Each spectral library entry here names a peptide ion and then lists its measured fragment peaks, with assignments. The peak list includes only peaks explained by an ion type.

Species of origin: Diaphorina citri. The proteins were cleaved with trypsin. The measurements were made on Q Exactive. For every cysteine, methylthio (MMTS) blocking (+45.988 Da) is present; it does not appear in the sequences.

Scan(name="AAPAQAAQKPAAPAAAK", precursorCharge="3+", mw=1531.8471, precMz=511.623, msms={115.087: (38, "a2"), 129.102: (100, "y1-H2O"), 130.086: (14, "y1-NH3"), 141.102: (36, "internal AP-CO"), 143.081: (20, "b2"), 147.113: (14, "y1"), 169.097: (41, "internal AP"), 200.103: (19, "internal AQ"), 218.150: (9, "y2"), 240.134: (40, "b3"), 257.160: (8, "internal QK"), 271.140: (19, "internal AQA"), 297.157: (39, "internal PAQ"), 311.170: (17, "b4"), 348.707: (26, "y8++"), 368.191: (16, "internal APAQ"), 422.204: (5, "b5-NH3"), 439.231: (10, "b5"), 457.278: (31, "y5"), 464.265: (23, "y15+++"), 479.261: (6, "internal PAAPAA"), 528.315: (16, "y6"), 547.818: (12, "y12++"), 567.287: (9, "internal PAQAAQ"), 599.352: (8, "y7"), 603.337: (11, "y13-NH3++"), 611.844: (13, "y13++"), 647.374: (22, "y14++"), 695.891: (14, "y15++"), 696.403: (78, "y8"), 824.498: (8, "y9")})
Reliability: 99%

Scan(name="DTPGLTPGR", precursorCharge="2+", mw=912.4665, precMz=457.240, msms={70.066: (100, "immonium P"), 74.060: (12, "immonium T"), 86.097: (33, "immonium L/I"), 155.082: (30, "internal PG"), 175.119: (12, "y1"), 189.087: (32, "a2"), 199.109: (6, "internal TP"), 329.194: (23, "y3"), 340.197: (9, "y7-H2O++"), 349.203: (85, "y7++"), 430.240: (16, "y4"), 543.328: (12, "y5"), 600.346: (31, "y6"), 697.398: (14, "y7")})
Reliability: 99%

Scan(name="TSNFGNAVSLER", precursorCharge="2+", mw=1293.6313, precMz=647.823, msms={120.081: (34, "immonium F"), 158.093: (7, "y1-NH3"), 161.092: (19, "a2"), 171.077: (6, "b2-H2O"), 175.119: (33, "y1"), 189.086: (22, "b2"), 202.082: (10, "internal SN"), 234.123: (28, "internal NF-CO"), 262.120: (9, "internal NF"), 285.119: (9, "b3-H2O"), 303.129: (14, "b3"), 304.160: (8, "y2"), 417.247: (6, "y3"), 504.278: (56, "y4"), 603.346: (36, "y5"), 674.381: (35, "y6"), 788.422: (24, "y7"), 845.446: (100, "y8"), 992.512: (35, "y9"), 1106.547: (14, "y10")})
Reliability: 99%